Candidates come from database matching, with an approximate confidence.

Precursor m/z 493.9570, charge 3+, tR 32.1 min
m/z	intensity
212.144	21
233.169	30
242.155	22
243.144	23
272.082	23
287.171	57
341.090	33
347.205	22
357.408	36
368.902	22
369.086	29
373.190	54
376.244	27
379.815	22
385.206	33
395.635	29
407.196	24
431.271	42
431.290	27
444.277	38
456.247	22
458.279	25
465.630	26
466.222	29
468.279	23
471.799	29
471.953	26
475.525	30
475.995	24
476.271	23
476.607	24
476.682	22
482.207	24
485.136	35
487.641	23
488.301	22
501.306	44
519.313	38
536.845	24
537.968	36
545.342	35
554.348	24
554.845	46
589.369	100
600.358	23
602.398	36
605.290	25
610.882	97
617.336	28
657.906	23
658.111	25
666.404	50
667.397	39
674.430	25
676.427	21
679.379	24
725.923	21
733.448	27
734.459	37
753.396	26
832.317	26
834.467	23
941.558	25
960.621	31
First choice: MQIFVKTLTGKTI
Reliability: 0.99
Other contenders: none
Modified residues: none | Calculated monoisotopic mass: 1478.8531 Da | Bonds covered: 6 of 12 | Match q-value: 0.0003 | Measured neutral mass: 1478.849 Da | Order taken from the database: M1-Q2, T7-L8, T9-I13
Assigned peaks:
- y11 2+, 610.882
- int. TGK, 287.171
- b3, 373.190
- y12-NH3 2+, 666.404
- y5-H2O, 501.306
- y8 2+, 431.271
- y5, 519.313
- y10-H2O 2+, 545.342
- y9, 960.621
- y9-H2O 2+, 471.799
- y7, 733.448
- y10 2+, 554.348

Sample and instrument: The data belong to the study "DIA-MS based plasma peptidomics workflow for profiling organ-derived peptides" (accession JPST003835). Species of origin: Mus musculus. Recorded for this sample: material: muscle; extract: endogenous peptide extract. Was there a digestion step? No, the peptides were measured without protease treatment. Source instrument: timsTOF HT.